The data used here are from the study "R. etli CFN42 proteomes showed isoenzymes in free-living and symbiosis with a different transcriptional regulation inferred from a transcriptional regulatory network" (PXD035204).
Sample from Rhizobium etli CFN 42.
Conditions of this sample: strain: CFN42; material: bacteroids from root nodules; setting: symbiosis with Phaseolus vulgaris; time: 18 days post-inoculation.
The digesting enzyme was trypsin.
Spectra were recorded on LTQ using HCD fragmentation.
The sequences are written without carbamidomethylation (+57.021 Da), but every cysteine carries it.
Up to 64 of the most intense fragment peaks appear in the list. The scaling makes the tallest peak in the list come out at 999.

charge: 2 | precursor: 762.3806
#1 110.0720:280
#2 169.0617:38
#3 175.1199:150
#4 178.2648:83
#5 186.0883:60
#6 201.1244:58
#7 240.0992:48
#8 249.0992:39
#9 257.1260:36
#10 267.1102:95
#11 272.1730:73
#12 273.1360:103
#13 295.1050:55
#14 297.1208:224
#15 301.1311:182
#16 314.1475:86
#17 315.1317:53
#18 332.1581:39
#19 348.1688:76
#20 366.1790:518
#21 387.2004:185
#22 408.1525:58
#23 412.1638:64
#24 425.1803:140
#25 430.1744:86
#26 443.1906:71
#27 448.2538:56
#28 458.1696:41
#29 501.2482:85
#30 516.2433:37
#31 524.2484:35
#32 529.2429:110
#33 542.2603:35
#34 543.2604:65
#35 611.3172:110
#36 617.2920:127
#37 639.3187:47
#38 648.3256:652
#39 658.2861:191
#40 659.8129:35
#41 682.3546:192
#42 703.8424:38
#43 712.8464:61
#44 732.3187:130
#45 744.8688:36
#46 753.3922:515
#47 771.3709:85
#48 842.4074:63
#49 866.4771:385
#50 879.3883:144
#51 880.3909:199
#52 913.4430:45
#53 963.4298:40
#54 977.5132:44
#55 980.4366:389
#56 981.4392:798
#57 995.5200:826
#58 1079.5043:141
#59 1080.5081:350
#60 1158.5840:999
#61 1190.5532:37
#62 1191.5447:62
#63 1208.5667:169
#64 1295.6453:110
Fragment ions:
m/z 1158.58: y10
m/z 995.52: y9
m/z 648.33: y11^2
m/z 366.18: b3
m/z 753.39: y7
m/z 866.48: y8
m/z 110.07: H immonium
m/z 682.35: y6
m/z 658.29: b5
m/z 301.13: internal-HY
m/z 175.12: y1
m/z 529.24: b4
m/z 611.32: y5
m/z 1295.65: y11
m/z 273.14: internal-HY-CO
m/z 267.11: internal-EH
m/z 430.17: internal-EHY
m/z 501.25: a4
m/z 771.37: b6
m/z 348.17: b3-H2O
m/z 543.26: internal-HYEI
m/z 412.16: internal-EHY-H2O
m/z 842.41: b7
m/z 712.85: y12^2
m/z 201.12: a2
m/z 448.25: y4
m/z 639.32: y11-H2O^2
m/z 913.44: b8
m/z 977.51: y9-H2O
m/z 249.10: internal-EH-H2O
m/z 703.84: y12-H2O^2
Best hit: VEHYEIAAYTTAR
ID confidence: firm
PTMs: none | Monoisotopic mass: 1522.7416 Da | Precursor error: +3.3 ppm | Share of listed intensity explained: 61% | Cleavages seen: 10 of 12 | Protein match: Hypothetical conserved protein (RHE_CH00462, Q2KD03) | Protein positions: 363-375 | Neutral mass: 1522.747 Da
Probable co-eluting peptide: EGQQVTFDTEPDR, 2+, precursor 761.35. Ions: b3 315.13, y3 387.20, b4 443.19, y4 516.24, b5 542.26, y5 617.29, y6 732.32, y7 879.39, y8 980.44, y9 1079.50